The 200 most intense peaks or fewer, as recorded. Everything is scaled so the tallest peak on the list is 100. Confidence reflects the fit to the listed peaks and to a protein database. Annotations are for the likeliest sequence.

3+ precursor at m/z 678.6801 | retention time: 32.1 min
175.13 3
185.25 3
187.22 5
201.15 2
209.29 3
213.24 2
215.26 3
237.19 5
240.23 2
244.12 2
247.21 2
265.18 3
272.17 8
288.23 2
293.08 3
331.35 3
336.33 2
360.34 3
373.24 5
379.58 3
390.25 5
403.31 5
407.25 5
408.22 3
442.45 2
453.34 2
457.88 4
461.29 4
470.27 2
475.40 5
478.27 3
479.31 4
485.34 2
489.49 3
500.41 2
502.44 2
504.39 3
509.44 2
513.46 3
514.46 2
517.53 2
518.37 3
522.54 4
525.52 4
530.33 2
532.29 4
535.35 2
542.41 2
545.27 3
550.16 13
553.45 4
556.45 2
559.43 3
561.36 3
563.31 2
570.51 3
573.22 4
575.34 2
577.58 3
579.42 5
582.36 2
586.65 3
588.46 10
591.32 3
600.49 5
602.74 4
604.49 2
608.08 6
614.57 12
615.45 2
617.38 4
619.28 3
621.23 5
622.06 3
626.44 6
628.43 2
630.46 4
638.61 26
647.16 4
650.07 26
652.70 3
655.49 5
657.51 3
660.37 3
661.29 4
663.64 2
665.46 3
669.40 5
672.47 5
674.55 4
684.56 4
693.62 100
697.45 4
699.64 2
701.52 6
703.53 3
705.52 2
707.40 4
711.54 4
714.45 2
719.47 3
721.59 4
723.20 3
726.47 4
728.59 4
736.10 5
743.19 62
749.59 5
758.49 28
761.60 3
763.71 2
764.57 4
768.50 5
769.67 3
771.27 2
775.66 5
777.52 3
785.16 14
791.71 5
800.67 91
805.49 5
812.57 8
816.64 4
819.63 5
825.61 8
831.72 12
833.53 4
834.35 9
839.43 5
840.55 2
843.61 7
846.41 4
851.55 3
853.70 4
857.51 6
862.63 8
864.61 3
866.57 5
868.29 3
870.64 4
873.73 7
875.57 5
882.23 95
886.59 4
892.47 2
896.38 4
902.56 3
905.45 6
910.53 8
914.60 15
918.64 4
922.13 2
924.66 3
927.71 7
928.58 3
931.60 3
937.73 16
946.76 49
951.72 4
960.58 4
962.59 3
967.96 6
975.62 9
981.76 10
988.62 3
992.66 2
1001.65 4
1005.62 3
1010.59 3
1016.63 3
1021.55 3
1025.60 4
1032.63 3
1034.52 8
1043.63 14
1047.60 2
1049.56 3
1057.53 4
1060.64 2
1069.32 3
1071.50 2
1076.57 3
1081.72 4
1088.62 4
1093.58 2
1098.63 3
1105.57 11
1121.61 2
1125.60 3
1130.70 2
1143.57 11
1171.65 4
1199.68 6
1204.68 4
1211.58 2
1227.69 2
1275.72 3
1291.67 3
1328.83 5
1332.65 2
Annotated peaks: 175.13 y1 | 272.17 b3 | 550.16 b5 or y10^2 | 588.46 y16^3 | 614.57 y11^2 | 650.07 y12^2 | 672.47 y5 | 693.62 y13^2 | 743.19 y14^2 | 800.67 y15^2 | 882.23 y16^2 | 937.73 y17-H2O^2 | 946.76 y17^2 | 981.76 y18^2 | 1098.63 y10 | 1227.69 y11 | 1291.67 b13
What it could be:
1) AAEYDVSAEAVNAALVERR - firm, 99%
Modified residues: none
Molecular formula: C86H140N26O31
Calculated monoisotopic mass: 2033.0178 Da
Matched intensity: 40%
Residues whose order the peaks leave open: A10-A13, L15-R18

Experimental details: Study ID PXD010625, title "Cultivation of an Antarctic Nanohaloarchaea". Conditions of this sample: run type: fraction series; organism: Candidatus Nanohaloarchaeum antarcticus with Halorubrum lacusprofundi (enrichment co-culture); material: cells (whole cell protein extract); extract: SDS-PAGE gel slice, in-gel trypsin digest; fraction: gel slice below 52 kDa. Cleavage enzyme: trypsin. The instrument in this experiment was Orbitrap Fusion Lumos. Fragment m/z values are accurate only to about 0.5.